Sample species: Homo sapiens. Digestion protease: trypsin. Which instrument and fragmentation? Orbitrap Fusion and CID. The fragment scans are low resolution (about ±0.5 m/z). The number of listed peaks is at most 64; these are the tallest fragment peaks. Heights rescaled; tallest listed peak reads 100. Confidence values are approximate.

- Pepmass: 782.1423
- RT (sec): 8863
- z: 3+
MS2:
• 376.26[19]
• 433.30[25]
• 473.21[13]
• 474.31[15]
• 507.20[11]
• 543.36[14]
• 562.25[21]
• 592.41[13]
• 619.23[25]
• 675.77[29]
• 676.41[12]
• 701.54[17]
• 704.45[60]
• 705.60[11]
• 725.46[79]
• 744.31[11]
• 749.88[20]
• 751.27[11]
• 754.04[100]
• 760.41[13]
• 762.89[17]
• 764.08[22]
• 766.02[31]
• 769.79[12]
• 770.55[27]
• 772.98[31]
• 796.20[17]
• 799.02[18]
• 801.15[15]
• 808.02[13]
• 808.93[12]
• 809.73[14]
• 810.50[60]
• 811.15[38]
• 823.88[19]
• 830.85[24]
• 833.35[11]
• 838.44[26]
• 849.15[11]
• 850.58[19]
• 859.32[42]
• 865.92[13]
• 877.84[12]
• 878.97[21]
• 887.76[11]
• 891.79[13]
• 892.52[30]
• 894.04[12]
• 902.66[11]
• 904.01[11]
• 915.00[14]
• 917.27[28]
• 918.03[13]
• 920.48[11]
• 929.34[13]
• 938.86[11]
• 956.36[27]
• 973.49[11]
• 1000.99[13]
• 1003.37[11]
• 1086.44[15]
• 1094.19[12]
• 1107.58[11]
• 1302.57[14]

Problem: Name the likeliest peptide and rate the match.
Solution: [TMT6plex]-DK[TMT6plex]PPLVELGVLYEGK[TMT6plex] [confident, 99%]

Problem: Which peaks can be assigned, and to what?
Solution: 376.26 = y1, 433.30 = y2, 562.25 = y3, 619.23 = b7 2+ or y9 2+, 676.41 = b8 2+, 704.45 = b9 2+, 725.46 = y4, 754.04 = b10 2+, 810.50 = b11 2+, 838.44 = y5, 892.52 = b12 2+, 920.48 = y6-NH3, 1107.58 = y8